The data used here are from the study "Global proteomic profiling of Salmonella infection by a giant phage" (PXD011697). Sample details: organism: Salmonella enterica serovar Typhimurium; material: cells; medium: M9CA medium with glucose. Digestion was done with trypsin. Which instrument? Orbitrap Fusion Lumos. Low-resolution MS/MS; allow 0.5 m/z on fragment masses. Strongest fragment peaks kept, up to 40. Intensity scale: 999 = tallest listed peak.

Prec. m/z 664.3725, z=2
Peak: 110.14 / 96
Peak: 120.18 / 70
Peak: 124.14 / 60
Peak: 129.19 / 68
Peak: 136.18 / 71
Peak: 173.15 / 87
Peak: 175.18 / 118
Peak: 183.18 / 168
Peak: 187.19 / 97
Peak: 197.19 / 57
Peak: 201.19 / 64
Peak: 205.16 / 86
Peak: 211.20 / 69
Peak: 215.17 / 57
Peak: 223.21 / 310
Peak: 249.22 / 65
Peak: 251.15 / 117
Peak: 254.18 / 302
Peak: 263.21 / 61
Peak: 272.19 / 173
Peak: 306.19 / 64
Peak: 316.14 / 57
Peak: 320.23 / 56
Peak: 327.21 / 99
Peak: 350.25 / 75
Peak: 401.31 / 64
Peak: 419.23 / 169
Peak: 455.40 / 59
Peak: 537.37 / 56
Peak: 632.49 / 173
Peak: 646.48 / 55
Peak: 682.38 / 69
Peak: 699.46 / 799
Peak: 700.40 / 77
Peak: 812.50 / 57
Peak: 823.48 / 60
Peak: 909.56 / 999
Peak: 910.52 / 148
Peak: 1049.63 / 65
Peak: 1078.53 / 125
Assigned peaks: 175.18 y1 | 187.19 a2 | 197.19 b2-H2O | 215.17 b2 | 254.18 b3-H2O | 272.19 b3 | 350.25 y6(2+) | 401.31 b4-H2O | 419.23 b4 | 455.40 y8(2+) | 682.38 y6-NH3 | 699.46 y6 | 700.40 y6 13C | 812.50 y7 | 909.56 y8 | 910.52 y8 13C
Call: LTGM(ox)PIPLNSLR - 65%; LTGM(ox)PIPINSLR - 30%
Observed mass: 1326.730 Da